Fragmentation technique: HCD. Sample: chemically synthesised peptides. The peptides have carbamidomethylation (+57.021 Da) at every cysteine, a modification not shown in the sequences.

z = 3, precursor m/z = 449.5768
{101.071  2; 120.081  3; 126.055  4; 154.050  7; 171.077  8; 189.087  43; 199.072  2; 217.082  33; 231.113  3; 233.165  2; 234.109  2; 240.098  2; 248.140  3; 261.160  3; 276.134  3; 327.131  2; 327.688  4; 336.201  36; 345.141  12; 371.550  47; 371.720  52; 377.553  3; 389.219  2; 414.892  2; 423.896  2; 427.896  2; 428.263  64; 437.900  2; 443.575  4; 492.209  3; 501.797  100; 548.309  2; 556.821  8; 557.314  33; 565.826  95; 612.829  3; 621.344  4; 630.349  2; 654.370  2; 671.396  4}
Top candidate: SEQFLAPVGRSR, 99%
Modifications: none
Chemical formula: C58H95N19O18
Bonds covered: 6 of 11
Neutral mass: 1345.709 Da
Peak identities: 101.071 -> imm. Q | 120.081 -> imm. F | 189.087 -> a2 | 199.072 -> b2-H2O | 217.082 -> b2 | 233.165 -> int FL-CO | 248.140 -> int QF-CO | 261.160 -> int FL | 276.134 -> int QF | 327.131 -> b3-H2O | 327.688 -> y6-NH3^2+ | 336.201 -> y6^2+ | 345.141 -> b3 | 371.720 -> y7^2+ | 377.553 -> y10^3+ | 389.219 -> int QFL | 428.263 -> y8^2+ | 443.575 -> precursor-H2O^3+ | 492.209 -> b4 | 501.797 -> y9^2+ | 556.821 -> y10-H2O^2+ | 557.314 -> y5-NH3 | 565.826 -> y10^2+ | 621.344 -> y11-H2O^2+ | 630.349 -> y11^2+ | 654.370 -> y6-NH3 | 671.396 -> y6